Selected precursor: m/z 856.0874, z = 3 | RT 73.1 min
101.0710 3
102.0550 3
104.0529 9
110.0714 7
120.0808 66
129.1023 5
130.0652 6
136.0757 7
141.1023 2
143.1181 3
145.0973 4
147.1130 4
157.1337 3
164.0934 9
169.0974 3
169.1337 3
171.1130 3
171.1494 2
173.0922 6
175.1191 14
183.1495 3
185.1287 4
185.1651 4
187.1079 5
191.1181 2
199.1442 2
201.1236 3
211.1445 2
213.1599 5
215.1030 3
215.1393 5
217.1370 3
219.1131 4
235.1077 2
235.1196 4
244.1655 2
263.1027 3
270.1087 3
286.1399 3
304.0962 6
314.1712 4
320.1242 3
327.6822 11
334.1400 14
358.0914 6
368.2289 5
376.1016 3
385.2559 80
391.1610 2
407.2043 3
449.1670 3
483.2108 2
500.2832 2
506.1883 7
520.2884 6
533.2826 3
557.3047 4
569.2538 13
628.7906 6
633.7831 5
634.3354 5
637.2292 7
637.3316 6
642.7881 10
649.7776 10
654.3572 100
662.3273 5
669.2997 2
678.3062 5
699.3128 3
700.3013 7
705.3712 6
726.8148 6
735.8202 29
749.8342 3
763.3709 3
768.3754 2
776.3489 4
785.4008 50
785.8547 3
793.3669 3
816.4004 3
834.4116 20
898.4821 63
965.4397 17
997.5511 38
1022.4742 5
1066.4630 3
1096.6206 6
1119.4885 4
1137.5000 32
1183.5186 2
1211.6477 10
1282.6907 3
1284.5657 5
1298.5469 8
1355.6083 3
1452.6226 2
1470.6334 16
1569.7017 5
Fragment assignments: 654.3572 y6 | 385.2559 y3 | 120.0808 imm(F) | 898.4821 y8 | 785.4008 y7 | 997.5511 y9 | 1137.5000 b11 | 735.8202 b14++ | 834.4116 b8 | 1470.6334 b14 | 334.1400 internal-DFA | 175.1191 y1 | 569.2538 b11++ | 327.6822 y6++ | 1211.6477 y11 | 642.7881 b12++ | 104.0529 imm(M) | 110.0714 imm(H) | 173.0922 b2 | 1096.6206 y10 | 637.3316 y6-NH3 | 726.8148 b14-H2O++ | 304.0962 internal-MGD | 705.3712 b7 | 520.2884 b5 | 1284.5657 b12 | 678.3062 b13++ | 368.2289 y3-NH3 | 187.1079 internal-DV-CO | 1022.4742 b10 | 662.3273 internal-PHINAE | 634.3354 b6 | 213.1599 internal-VL | 1569.7017 b15 | 633.7831 b12-H2O++ | 557.3047 y5 | 145.0973 a2 | 185.1651 internal-VL-CO | 219.1131 internal-FA | 314.1712 internal-DVV | 1119.4885 b11-H2O | 235.1196 internal-PH | 776.3489 b15-H2O++ | 270.1087 internal-PGD | 215.1030 internal-DV | 1355.6083 b13 | 816.4004 b8-H2O | 102.0550 imm(E) | 407.2043 b4 | 1282.6907 y12 | 533.2826 internal-PHINA | 183.1495 internal-PL-CO | 263.1027 internal-DF | 286.1399 internal-ADV | 449.1670 internal-DFAD | 320.1242 internal-GDF | 171.1494 internal-VV-CO | 211.1445 internal-PL | 191.1181 internal-FA-CO | 768.3754 y7-NH3 | 1452.6226 b14-H2O | 235.1077 internal-DF-CO | 500.2832 y4 | 199.1442 internal-VV | 391.1610 internal-GDFA | 669.2997 b13-H2O++
Best candidate: ATPHINAEMGDFADVVLMPGDPLR
Match confidence: very strong, 99%
Modifications: none | Chemical formula: C112H176N30O35S2 | Calculated monoisotopic mass: 2565.2356 Da | Precursor error: +1.9 ppm | Explained intensity: 83% | Residues whose order the peaks leave open: A1-T2, P3-H4, M9-G10, P22-L23

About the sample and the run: enzyme=trypsin. The fragmentation method was HCD.